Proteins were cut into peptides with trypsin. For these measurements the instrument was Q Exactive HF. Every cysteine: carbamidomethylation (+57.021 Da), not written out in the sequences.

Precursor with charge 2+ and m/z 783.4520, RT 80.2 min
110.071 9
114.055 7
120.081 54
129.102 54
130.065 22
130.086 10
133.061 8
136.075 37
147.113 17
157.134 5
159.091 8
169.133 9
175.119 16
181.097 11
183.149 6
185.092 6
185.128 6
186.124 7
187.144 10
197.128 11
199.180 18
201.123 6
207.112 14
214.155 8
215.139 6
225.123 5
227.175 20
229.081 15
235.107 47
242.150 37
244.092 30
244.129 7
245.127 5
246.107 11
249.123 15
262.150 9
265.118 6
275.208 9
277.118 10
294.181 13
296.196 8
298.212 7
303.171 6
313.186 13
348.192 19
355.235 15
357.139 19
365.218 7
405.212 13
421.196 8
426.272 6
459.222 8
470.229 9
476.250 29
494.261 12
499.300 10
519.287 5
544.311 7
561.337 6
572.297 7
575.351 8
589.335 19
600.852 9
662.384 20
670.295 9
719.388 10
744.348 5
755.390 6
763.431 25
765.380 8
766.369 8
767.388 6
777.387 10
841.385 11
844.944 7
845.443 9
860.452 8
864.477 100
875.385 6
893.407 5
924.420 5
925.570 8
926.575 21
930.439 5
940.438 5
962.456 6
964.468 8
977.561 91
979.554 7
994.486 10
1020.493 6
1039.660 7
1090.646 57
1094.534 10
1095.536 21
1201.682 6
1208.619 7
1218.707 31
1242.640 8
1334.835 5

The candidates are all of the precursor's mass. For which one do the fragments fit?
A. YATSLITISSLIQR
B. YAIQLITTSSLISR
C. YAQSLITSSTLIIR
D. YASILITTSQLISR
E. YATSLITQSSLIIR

Option B. Matched b and y fragment ions: 2 for A, 13 for B, 2 for C, 3 for D and 2 for E.

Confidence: very high
Fragment ions: y1 +R (175.119), y2 +S (262.150), y5 +SLI (575.351), y6 +S (662.384), y7 +T (763.431), y8 +T (864.477), y9 +I (977.561), y10 +L (1090.646), y11 +Q (1218.707), b2 +YA (235.107), b3 +I (348.192), b4 +Q (476.250), b5 +L (589.335), y2-17 (245.127), y11-17 (1201.682), y11-18^2+ (600.852), b4-17 (459.222), a2 (207.112), a5 (561.337), AIQ internal (313.186), IQL internal (355.235), AIQL internal (426.272), immonium Y (136.075)